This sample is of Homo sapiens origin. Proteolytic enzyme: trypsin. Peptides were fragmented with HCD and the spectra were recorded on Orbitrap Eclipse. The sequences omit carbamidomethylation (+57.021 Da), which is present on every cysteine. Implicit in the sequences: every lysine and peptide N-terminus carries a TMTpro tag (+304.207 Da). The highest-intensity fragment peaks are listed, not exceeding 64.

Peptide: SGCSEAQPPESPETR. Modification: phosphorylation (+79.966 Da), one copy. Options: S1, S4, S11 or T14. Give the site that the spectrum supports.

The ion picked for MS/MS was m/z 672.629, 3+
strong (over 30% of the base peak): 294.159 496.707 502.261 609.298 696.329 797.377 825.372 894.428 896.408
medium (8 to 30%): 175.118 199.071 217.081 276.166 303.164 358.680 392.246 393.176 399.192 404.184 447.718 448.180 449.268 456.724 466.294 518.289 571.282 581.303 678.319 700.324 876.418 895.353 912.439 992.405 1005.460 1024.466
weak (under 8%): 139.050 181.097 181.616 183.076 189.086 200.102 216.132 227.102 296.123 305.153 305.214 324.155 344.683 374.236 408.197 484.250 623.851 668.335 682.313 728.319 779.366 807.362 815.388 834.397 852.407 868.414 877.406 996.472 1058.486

The modification lies on S11, hence SGCSEAQPPES[Phospho]PETR. S11 accounts for y2 at 276.166 and y4 at 502.261, which T14 cannot do. Looking at y8++ at 496.707, b4 at 696.329 and b5 at 825.372, the match is with S11, not with S4. With the modification on S11 there is a fit to y8++ at 496.707, b3 at 609.298 and b5 at 825.372; with it on S1 there is not.

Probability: 0.99
Explained peaks: y1 at 175.118, internal-SE-CO at 189.086, internal-SE-H2O at 199.071, internal-AQ at 200.102, internal-SE at 217.081, internal-PE at 227.102, y2 at 276.166, tag ion at 305.214, internal-PPE at 324.155, b1 at 392.246, y7-H3PO4++ at 399.192, y8-H3PO4++ at 447.718, y7++ at 448.180, b2 at 449.268, y4-H2O at 484.250, y8++ at 496.707, y4 at 502.261, y5-H3PO4 at 571.282, a3 at 581.303, b3 at 609.298, a4 at 668.335, b4-H2O at 678.319, b4 at 696.329, y6-H3PO4 at 700.324, y7-H3PO4 at 797.377, b5-H2O at 807.362, b5 at 825.372, a6 at 868.414, y8-H3PO4 at 894.428, y7 at 895.353, b6 at 896.408, y8 at 992.405, a7 at 996.472, b7 at 1024.466